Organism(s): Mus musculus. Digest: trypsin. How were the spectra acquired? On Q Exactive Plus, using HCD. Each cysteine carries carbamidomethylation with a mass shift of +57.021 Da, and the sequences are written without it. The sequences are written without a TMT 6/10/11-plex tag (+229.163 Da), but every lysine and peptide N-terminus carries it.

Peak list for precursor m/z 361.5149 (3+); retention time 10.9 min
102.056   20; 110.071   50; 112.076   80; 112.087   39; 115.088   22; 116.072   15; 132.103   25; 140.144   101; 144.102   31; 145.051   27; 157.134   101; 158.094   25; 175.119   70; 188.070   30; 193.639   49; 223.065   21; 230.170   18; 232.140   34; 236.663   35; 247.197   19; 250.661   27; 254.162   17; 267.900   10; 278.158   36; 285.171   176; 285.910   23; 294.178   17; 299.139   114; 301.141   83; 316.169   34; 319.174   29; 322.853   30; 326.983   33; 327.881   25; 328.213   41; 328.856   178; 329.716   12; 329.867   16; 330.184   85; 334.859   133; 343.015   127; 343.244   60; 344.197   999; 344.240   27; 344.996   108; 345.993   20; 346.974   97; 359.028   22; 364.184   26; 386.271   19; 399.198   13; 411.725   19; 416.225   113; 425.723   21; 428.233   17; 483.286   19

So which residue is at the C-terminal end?
R (arginine).

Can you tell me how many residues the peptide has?
The peptide has 7 residues.

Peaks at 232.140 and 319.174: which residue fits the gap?
A gap of 87.034 fits serine (S), residue mass 87.032.

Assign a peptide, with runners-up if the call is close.
1. RNS(ph)PSGR, high

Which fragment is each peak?
- 112.087: immonium R-NH3
- 158.094: y1-NH3
- 175.119: y1
- 193.639: b1++
- 230.170: cleaved tag
- 232.140: y2
- 250.661: b2++
- 285.171: b3-H3PO4++
- 319.174: y3
- 328.856: precursor-H3PO4+++
- 386.271: b1
- 399.198: y4-NH3
- 416.225: y4
- 483.286: b2-NH3

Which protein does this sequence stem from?
Tetratricopeptide repeat protein 7A (Ttc7a, Q8BGB2), residues 50 to 56; the same sequence is also encoded elsewhere (other genes: 1).